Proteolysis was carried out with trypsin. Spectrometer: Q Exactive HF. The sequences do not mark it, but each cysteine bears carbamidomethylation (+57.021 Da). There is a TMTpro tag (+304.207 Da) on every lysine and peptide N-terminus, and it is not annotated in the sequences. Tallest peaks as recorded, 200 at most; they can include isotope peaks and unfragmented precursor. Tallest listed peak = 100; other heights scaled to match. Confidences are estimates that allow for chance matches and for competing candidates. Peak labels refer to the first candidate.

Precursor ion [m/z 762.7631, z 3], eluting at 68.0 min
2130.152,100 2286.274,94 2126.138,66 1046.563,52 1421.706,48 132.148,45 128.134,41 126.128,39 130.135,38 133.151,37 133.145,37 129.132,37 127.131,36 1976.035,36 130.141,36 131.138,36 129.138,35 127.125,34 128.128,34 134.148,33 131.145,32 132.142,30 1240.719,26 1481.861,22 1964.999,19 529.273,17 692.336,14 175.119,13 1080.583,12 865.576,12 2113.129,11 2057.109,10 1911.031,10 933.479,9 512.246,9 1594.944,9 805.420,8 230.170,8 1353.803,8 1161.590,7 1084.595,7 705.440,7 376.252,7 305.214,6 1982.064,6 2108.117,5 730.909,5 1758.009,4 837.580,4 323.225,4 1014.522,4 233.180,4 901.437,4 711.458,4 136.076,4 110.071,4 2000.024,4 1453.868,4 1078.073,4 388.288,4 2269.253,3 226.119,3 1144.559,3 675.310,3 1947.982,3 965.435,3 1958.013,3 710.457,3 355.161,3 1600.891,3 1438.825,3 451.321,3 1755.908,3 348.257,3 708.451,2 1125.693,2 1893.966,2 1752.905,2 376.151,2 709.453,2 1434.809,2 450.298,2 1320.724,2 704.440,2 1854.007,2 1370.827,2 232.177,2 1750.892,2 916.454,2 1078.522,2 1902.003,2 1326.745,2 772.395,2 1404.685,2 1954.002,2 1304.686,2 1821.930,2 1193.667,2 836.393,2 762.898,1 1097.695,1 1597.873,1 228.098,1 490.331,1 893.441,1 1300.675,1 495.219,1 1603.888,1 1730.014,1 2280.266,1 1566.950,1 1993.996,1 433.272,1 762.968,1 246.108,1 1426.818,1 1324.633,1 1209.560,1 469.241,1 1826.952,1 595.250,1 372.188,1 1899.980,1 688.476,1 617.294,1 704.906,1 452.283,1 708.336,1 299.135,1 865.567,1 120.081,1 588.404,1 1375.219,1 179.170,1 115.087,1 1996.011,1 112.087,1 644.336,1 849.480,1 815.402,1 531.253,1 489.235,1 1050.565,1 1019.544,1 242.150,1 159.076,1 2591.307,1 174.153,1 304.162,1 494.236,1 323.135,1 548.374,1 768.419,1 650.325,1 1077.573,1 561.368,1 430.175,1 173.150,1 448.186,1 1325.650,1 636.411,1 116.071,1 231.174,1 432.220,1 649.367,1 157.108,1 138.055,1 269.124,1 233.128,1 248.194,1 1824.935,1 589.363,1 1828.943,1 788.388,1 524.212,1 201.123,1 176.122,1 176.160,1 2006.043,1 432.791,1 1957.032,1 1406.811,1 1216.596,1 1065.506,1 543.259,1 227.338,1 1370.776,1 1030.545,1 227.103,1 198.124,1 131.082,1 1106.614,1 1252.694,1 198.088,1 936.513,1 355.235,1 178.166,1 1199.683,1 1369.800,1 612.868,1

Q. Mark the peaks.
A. 112.087 imm(R-NH3), 126.128 tag reporter, 127.125 tag reporter, 127.131 tag reporter, 128.128 tag reporter, 128.134 tag reporter, 129.132 tag reporter, 129.138 tag reporter, 130.135 tag reporter, 130.141 tag reporter, 131.138 tag reporter, 131.145 tag reporter, 132.142 tag reporter, 132.148 tag reporter, 133.145 tag reporter, 133.151 tag reporter, 134.148 tag reporter, 136.076 imm(Y), 157.108 y(1)-H2O, 175.119 y(1), 176.122 y(1) iso1, 304.162 y(2), 305.214 whole tag, 348.257 a(1), 355.161 int PQE, 355.235 int LQI, 376.151 int PYD, 376.252 b(1), 432.220 y(3), 433.272 b(2), 489.235 int PYDL, 512.246 y(4)-NH3, 529.273 y(4), 617.294 int PYDLQ, 675.310 y(5)-NH3, 692.336 y(5), 788.388 y(6)-NH3, 805.420 y(6), 837.580 a(3), 865.576 b(3), 916.454 y(7)-NH3, 933.479 y(7), 1046.563 y(8), 1097.695 a(5), 1125.693 b(5), 1144.559 y(9)-NH3, 1161.590 y(9), 1240.719 b(6), 1353.803 b(7), 1404.685 y(11)-NH3, 1421.706 y(11), 1453.868 a(8), 1481.861 b(8), 1566.950 a(9), 1594.944 b(9), 1730.014 a(10), 1758.009 b(10), 1854.007 y(12), 1911.031 y(13), 2286.274 parent

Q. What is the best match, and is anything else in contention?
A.
1. AGKPYDLQIYPQER: 0.99